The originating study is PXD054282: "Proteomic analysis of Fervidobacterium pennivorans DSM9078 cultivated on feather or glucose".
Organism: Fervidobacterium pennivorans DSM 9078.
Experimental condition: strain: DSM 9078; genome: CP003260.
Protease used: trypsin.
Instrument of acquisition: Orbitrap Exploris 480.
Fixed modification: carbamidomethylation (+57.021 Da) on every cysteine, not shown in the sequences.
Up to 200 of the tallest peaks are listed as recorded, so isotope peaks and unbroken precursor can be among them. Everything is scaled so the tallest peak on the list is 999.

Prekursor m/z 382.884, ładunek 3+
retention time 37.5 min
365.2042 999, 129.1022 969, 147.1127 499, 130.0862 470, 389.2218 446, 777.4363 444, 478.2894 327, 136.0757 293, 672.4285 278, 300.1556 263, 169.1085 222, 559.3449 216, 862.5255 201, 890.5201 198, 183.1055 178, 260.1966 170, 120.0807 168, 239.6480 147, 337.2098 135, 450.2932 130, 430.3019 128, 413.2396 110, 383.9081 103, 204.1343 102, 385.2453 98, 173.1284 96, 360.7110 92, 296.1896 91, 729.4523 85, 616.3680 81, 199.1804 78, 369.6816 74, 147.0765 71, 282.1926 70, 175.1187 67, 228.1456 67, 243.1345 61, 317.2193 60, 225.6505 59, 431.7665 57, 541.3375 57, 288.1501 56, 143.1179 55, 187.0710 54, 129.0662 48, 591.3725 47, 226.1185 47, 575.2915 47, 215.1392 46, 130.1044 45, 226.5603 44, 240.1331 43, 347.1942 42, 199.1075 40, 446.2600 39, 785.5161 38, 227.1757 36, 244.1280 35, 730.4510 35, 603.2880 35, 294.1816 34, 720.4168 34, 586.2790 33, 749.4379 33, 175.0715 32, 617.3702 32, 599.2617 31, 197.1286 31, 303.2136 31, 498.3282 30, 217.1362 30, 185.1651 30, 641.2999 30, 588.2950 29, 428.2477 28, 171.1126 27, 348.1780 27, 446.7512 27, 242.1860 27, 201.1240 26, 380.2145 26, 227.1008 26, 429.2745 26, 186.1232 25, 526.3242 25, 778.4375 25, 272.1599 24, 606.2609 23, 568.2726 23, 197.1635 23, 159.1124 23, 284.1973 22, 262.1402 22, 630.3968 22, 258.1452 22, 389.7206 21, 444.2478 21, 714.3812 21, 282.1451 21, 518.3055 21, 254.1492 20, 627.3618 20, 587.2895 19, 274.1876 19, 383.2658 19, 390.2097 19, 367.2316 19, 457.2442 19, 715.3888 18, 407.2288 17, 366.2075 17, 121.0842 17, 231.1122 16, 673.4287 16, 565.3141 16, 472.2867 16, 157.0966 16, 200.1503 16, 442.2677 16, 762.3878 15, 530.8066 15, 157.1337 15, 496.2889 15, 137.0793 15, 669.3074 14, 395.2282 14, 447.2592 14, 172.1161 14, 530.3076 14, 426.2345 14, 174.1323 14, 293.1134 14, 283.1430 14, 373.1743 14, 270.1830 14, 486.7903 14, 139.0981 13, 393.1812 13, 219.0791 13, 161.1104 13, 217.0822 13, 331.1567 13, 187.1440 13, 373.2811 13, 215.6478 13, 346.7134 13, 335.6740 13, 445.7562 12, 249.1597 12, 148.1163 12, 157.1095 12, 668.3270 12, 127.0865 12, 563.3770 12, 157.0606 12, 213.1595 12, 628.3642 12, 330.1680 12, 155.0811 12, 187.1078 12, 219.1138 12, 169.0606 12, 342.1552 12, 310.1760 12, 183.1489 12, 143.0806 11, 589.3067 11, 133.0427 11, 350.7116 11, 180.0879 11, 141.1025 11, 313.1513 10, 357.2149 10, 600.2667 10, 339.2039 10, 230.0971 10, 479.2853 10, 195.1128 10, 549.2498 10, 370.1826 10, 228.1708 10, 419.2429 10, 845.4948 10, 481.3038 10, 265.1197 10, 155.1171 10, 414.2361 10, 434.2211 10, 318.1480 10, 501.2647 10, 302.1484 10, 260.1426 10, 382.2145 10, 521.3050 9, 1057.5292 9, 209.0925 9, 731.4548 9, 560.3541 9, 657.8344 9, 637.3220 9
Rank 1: SSDKLGLELGK
Chance of being right: 99%
PTMs: none
Theoretical neutral mass: 1145.6292 Da
Share of listed intensity explained: 26%
Bond coverage: 10 of 10
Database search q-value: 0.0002
Protein's organism: Fervidobacterium pennivorans
Order not fixed by the main ion series: none
Identified fragments: y1-H2O (129.1022), y1 (147.1127), y1-NH3 (130.0862), y5 (559.3449), y2 (204.1343), y7 (729.4523), y6 (616.3680), a2 (147.0765), y3 (317.2193), y5-H2O (541.3375), y1-H2O+i (130.1044), y4 (446.2600), y7+i (730.4510), b2 (175.0715), y6+i (617.3702), b6 (588.2950), y4-H2O (428.2477), y8^2 (429.2745), y2-H2O (186.1232), y3^2 (159.1124), y10^2+i (530.8066), y4+i (447.2592), y10^2 (530.3076), y9^2 (486.7903), y1+i (148.1163), b2-H2O (157.0606), y2-NH3 (187.1078), y10-H2O^2 (521.3050), y7+2i (731.4548)